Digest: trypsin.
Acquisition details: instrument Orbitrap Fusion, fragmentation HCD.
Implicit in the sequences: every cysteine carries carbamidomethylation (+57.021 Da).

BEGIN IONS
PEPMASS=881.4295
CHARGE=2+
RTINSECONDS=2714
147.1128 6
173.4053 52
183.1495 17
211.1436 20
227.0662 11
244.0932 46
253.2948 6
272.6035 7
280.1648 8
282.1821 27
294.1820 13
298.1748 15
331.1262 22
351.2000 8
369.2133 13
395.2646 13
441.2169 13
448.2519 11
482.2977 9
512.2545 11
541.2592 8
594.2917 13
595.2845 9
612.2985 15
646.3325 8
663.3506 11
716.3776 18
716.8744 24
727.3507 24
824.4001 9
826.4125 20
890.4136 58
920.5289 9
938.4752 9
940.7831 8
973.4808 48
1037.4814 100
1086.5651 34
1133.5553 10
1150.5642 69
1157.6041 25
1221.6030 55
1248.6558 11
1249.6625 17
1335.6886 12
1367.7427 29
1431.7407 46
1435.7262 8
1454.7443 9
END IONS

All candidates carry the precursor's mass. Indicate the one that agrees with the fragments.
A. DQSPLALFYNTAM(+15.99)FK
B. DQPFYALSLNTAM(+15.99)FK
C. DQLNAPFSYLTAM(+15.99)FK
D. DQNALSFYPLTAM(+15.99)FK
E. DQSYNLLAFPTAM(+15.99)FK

DQSPLALFYNTAM(+15.99)FK, listed as A.

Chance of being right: 99%
Fragment assignments:
147.1128  y1
183.1495  int(PL-CO)
211.1436  int(PL)
227.0662  b2-NH3
244.0932  b2
280.1648  int(SPL-H2O)
282.1821  int(PLA)
294.1820  y2
298.1748  int(SPL)
331.1262  b3
369.2133  int(SPLA)
395.2646  int(PLAL)
441.2169  y3
512.2545  y4
541.2592  b5
594.2917  b6-H2O
595.2845  y5-H2O
612.2985  b6
663.3506  y6-CH4SO
716.3776  y12^2
716.8744  y12^2 M+1
727.3507  y6
826.4125  y7-CH4SO
890.4136  y7
973.4808  y8-CH4SO
1037.4814  y8
1086.5651  y9-CH4SO
1150.5642  y9
1157.6041  y10-CH4SO
1221.6030  y10
1367.7427  y12-CH4SO
1431.7407  y12